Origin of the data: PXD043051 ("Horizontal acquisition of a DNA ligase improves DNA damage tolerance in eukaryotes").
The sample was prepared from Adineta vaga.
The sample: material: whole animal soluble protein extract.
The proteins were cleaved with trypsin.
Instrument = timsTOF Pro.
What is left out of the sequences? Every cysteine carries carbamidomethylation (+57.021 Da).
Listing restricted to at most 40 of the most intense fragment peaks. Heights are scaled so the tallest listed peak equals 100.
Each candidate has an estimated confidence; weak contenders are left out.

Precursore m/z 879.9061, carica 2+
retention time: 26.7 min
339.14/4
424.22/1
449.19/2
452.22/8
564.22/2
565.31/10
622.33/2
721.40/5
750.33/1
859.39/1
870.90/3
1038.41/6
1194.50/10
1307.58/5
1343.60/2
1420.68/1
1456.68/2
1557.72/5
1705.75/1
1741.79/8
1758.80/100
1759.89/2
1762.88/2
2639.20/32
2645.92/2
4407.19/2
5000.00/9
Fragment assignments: 449.19 (y3 +NCR), 564.22 (y4 +D), 1038.41 (y8), 1194.50 (y10 +GV), 1307.58 (y11 +I), 1420.68 (y12 +L), 1557.72 (y13 +H), 339.14 (b3 +SNH), 452.22 (b4 +L), 565.31 (b5 +I), 622.33 (b6 +G), 721.40 (b7 +V), 870.90 (parent-H2O^2), 1758.80 (parent)
Peptide call: SNHLIGVCQSVDNCR
Assignment confidence: 99%
Alternatives: none
Modifications: only the fixed ones; Precursor error: +2.2 ppm; Explained intensity: 72%; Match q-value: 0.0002; Measured neutral mass: 1757.798 Da